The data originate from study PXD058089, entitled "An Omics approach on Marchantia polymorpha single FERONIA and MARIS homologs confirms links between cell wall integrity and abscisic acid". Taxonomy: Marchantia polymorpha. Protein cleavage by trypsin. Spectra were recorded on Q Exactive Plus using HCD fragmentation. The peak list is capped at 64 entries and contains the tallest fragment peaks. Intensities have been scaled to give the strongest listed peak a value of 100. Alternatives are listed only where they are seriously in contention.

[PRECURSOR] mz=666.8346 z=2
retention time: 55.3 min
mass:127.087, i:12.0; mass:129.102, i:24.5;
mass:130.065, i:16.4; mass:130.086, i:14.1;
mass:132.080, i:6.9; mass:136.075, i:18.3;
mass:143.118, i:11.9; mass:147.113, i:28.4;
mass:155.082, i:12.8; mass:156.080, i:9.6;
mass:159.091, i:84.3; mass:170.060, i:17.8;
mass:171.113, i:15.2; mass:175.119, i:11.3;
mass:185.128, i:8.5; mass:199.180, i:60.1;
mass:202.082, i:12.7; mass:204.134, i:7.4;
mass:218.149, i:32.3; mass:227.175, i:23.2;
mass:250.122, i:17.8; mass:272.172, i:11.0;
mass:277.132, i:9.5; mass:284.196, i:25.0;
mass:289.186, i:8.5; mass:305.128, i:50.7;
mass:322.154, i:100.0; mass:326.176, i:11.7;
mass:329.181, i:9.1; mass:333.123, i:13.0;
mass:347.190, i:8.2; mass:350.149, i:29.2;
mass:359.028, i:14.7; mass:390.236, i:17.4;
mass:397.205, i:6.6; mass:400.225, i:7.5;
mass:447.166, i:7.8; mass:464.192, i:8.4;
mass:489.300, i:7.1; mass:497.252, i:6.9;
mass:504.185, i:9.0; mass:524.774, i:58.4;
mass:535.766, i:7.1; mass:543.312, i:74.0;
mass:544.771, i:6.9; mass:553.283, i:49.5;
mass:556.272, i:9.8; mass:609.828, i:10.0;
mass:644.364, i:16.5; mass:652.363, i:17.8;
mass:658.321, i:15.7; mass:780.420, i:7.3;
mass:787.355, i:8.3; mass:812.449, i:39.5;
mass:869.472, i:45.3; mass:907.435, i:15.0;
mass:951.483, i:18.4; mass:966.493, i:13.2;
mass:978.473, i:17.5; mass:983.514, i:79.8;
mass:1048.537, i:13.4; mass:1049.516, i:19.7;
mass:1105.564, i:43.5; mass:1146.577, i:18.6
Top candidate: WYNGPATPVEAK
Confidence: 0.99
Chemical formula: C62H89N15O18; Calculated monoisotopic mass: 1331.6510 Da; Precursor error: +2.7 ppm; Explained intensity: 50%; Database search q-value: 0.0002; Protein's organism: Marchantia polymorpha; Observed mass: 1331.655 Da
Identified fragments:
mass:127.087, i:12.0, ion:int(GP-28); mass:129.102, i:24.5, ion:y1-18;
mass:130.065, i:16.4, ion:unknown; mass:130.086, i:14.1, ion:y1-17;
mass:132.080, i:6.9, ion:unknown; mass:136.075, i:18.3, ion:imm(Y);
mass:143.118, i:11.9, ion:unknown; mass:147.113, i:28.4, ion:y1;
mass:155.082, i:12.8, ion:int(GP); mass:156.080, i:9.6, ion:unknown;
mass:159.091, i:84.3, ion:imm(W); mass:170.060, i:17.8, ion:unknown;
mass:171.113, i:15.2, ion:unknown; mass:175.119, i:11.3, ion:unknown;
mass:185.128, i:8.5, ion:unknown; mass:199.180, i:60.1, ion:unknown;
mass:202.082, i:12.7, ion:unknown; mass:204.134, i:7.4, ion:unknown;
mass:218.149, i:32.3, ion:y2; mass:227.175, i:23.2, ion:unknown;
mass:250.122, i:17.8, ion:unknown; mass:272.172, i:11.0, ion:unknown;
mass:277.132, i:9.5, ion:unknown; mass:284.196, i:25.0, ion:unknown;
mass:289.186, i:8.5, ion:unknown; mass:305.128, i:50.7, ion:unknown;
mass:322.154, i:100.0, ion:a2; mass:326.176, i:11.7, ion:unknown;
mass:329.181, i:9.1, ion:y3-18; mass:333.123, i:13.0, ion:unknown;
mass:347.190, i:8.2, ion:y3; mass:350.149, i:29.2, ion:b2;
mass:359.028, i:14.7, ion:unknown; mass:390.236, i:17.4, ion:unknown;
mass:397.205, i:6.6, ion:int(PVEA); mass:400.225, i:7.5, ion:unknown;
mass:447.166, i:7.8, ion:b3-17; mass:464.192, i:8.4, ion:b3;
mass:489.300, i:7.1, ion:unknown; mass:497.252, i:6.9, ion:unknown;
mass:504.185, i:9.0, ion:b4-17; mass:524.774, i:58.4, ion:unknown;
mass:535.766, i:7.1, ion:unknown; mass:543.312, i:74.0, ion:y5;
mass:544.771, i:6.9, ion:unknown; mass:553.283, i:49.5, ion:unknown;
mass:556.272, i:9.8, ion:unknown; mass:609.828, i:10.0, ion:unknown;
mass:644.364, i:16.5, ion:y6; mass:652.363, i:17.8, ion:unknown;
mass:658.321, i:15.7, ion:precursor-17^2; mass:780.420, i:7.3, ion:unknown;
mass:787.355, i:8.3, ion:unknown; mass:812.449, i:39.5, ion:y8;
mass:869.472, i:45.3, ion:y9; mass:907.435, i:15.0, ion:unknown;
mass:951.483, i:18.4, ion:unknown; mass:966.493, i:13.2, ion:y10-17;
mass:978.473, i:17.5, ion:unknown; mass:983.514, i:79.8, ion:y10;
mass:1048.537, i:13.4, ion:unknown; mass:1049.516, i:19.7, ion:unknown;
mass:1105.564, i:43.5, ion:unknown; mass:1146.577, i:18.6, ion:y11
Probably co-isolated: ILGPGNQYVTAAK, 2+, precursor 666.37. Ions: 227.175 = b2; 284.196 = b3; 289.186 = y3; 390.236 = y4; 489.300 = y5; 652.363 = y6; 780.420 = y7; 951.483 = y9; 1048.537 = y10; 1105.564 = y11